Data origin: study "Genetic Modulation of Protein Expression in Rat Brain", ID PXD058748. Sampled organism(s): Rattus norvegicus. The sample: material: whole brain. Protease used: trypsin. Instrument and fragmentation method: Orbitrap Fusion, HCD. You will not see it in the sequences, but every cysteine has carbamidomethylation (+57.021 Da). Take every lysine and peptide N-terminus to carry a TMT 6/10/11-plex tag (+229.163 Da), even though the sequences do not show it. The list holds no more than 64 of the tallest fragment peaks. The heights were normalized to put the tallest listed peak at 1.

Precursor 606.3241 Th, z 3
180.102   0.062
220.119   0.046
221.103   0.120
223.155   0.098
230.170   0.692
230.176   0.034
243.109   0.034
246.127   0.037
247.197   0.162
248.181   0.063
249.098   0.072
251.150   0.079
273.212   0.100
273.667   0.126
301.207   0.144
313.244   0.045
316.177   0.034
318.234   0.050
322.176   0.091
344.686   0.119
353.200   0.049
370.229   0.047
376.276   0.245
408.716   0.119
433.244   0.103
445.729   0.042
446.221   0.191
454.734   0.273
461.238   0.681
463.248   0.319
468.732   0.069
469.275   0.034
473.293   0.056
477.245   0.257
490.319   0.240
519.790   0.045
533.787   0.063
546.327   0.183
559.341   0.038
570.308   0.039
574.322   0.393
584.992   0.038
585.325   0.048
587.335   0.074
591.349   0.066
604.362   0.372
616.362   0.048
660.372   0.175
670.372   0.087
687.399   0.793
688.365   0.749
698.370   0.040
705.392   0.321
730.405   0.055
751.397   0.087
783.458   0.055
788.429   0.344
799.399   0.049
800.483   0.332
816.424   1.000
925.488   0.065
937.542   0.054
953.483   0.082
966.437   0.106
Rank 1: ACINQHLM(+15.99)NNK (confidence 99%)
PTMs: oxidation on M8; Molecular formula: C70[13C]8H131N21[15N]2O22S2; Error: +0.8 ppm; Matched intensity: 72%; Bonds covered: 10 of 10; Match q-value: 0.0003; Taxon: Rattus norvegicus; Observed mass: 1815.950 Da; Residues whose order the peaks leave open: none
Peak identities: internal-HL-CO = 223.16, whole tag = 230.17, internal-NQ = 243.11, internal-HL = 251.15, a1 = 273.21, b1 = 301.21, y1 = 376.28, a2 = 433.24, b2 = 461.24, b6-NH3^2 = 468.73, y2-NH3 = 473.29, b6^2 = 477.25, y2 = 490.32, b7^2 = 533.79, a3 = 546.33, b3 = 574.32, precursor-CH4SO^3 = 584.99, precursor-CH4SO^3 isotope = 585.33, y3-NH3 = 587.34, y3 = 604.36, a4 = 660.37, y4-CH4SO = 687.40, b4 = 688.37, y4 = 751.40, a5 = 788.43, b5-NH3 = 799.40, y5-CH4SO = 800.48, b5 = 816.42, a6 = 925.49, y6-CH4SO = 937.54, b6 = 953.48